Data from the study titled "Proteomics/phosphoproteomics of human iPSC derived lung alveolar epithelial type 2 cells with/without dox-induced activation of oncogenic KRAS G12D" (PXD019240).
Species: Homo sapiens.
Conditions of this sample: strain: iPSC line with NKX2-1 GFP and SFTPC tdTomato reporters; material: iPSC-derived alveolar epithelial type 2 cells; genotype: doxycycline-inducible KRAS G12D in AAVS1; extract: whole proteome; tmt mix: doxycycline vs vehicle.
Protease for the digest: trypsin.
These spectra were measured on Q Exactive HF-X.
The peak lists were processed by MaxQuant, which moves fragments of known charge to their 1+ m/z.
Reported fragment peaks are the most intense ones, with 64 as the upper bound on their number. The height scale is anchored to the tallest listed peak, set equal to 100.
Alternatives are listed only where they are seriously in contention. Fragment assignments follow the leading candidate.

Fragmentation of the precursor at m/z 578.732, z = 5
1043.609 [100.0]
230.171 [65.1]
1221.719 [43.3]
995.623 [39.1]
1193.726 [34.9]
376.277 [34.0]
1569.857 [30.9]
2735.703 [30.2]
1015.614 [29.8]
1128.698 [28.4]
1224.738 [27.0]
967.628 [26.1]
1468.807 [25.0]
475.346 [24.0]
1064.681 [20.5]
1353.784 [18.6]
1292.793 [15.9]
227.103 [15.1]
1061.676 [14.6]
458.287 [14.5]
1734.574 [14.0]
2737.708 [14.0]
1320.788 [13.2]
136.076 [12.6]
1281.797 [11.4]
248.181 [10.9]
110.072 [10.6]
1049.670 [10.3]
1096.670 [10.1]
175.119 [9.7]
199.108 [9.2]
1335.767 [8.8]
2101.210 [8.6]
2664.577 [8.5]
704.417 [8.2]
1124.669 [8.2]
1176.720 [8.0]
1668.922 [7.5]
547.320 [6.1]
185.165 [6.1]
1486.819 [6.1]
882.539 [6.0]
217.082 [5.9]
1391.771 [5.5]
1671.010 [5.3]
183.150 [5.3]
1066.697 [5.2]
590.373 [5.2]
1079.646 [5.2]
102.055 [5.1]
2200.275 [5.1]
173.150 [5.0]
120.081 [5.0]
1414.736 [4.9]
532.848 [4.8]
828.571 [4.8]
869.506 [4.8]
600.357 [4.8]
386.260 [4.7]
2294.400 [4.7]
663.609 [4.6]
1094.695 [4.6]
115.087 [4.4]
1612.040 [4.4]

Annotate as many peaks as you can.
ion	m/z
y1	376.277
y2	475.346
y3	590.373
y4	704.417
y5	1061.676
y6	1224.738
y7	1353.784
y8	1468.807
y9	1569.857
y10	1668.922
b6	882.539
b7	995.623
b9	1221.719
b10	1320.788
y7-H2O	1335.767
a7	967.628
a9	1193.726
a10	1292.793
imm E	102.055
imm Y	136.076
cleaved tag	230.171

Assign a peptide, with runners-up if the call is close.
RSPSK(tmt)PLPEVTDEYK(tmt)NDVK(tmt)
P(correct): 99%

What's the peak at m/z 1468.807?
That peak, m/z 1468.807, is y8: the last 8 residues (DEYKNDVK), charge 1+.

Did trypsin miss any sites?
Cleavage was missed after R1 and K15, for a total of 2.